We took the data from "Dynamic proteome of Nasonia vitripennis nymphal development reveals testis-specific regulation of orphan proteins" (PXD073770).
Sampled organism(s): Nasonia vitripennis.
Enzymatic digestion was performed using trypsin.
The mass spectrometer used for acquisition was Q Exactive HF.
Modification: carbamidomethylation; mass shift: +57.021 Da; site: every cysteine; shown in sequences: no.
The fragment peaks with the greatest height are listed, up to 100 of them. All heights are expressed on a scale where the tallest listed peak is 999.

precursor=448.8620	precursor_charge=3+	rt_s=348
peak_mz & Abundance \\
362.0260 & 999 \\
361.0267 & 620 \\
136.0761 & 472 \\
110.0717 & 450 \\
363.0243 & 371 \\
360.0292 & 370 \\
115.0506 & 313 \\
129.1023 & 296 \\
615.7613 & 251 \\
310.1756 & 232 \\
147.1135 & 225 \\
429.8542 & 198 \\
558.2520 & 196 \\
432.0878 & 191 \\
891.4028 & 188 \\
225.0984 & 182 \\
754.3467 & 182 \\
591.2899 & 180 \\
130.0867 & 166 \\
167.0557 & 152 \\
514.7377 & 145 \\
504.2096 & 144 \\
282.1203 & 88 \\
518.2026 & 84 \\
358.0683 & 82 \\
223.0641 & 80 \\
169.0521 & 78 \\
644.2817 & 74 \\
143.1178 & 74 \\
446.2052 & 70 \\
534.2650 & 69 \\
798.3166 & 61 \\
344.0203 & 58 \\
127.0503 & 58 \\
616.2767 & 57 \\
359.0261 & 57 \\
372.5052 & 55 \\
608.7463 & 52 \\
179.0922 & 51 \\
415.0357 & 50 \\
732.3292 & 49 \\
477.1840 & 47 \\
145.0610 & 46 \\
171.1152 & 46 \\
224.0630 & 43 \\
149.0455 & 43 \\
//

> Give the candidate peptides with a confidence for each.
GGDSHHYGSHYK (0.99)

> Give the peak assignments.
imm H (110.07), b2+ (115.05), int. GS-H2O (127.05), y1-H2O+ (129.10), y1-NH3+ (130.09), imm Y (136.08), int. GS (145.06), y1+ (147.11), int. SH (225.10), int. GSH (282.12), y2+ (310.18), y9+++ (372.51), y11+++ (429.85), y7++ (446.21), int. DSHH (477.18), y8++ (514.74), b10++ (518.20), y4+ (534.27), y9++ (558.25), y5+ (591.29), y10++ (615.76), y11++ (644.28), y6+ (754.35), y7+ (891.40)